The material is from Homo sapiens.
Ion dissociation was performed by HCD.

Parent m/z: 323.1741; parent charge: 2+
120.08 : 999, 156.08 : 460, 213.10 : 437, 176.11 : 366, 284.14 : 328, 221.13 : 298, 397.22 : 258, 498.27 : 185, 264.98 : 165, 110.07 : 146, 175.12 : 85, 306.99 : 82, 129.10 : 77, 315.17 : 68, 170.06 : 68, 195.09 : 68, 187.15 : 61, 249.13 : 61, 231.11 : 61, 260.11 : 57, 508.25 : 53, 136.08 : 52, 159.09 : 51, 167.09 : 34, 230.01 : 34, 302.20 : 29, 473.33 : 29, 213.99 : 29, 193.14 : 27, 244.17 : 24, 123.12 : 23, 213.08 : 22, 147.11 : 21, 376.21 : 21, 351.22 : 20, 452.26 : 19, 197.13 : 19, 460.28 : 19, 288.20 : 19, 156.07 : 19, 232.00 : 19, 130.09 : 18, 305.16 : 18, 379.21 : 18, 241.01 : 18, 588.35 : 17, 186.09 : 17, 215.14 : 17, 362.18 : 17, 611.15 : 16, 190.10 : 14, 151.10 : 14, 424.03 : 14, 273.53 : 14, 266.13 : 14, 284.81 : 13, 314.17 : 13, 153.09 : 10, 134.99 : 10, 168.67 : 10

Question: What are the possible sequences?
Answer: FTLAGH (0.98)

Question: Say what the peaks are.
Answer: 110.07: immonium H | 120.08: immonium F | 156.08: y1+ | 187.15: int TL-CO | 195.09: y2-H2O+ | 197.13: int TL-H2O | 213.10: y2+ | 215.14: int TL | 221.13: a2+ | 231.11: b2-H2O+ | 249.13: b2+ | 266.13: y3-H2O+ | 284.14: y3+ | 379.21: y4-H2O+ | 397.22: y4+ | 498.27: y5+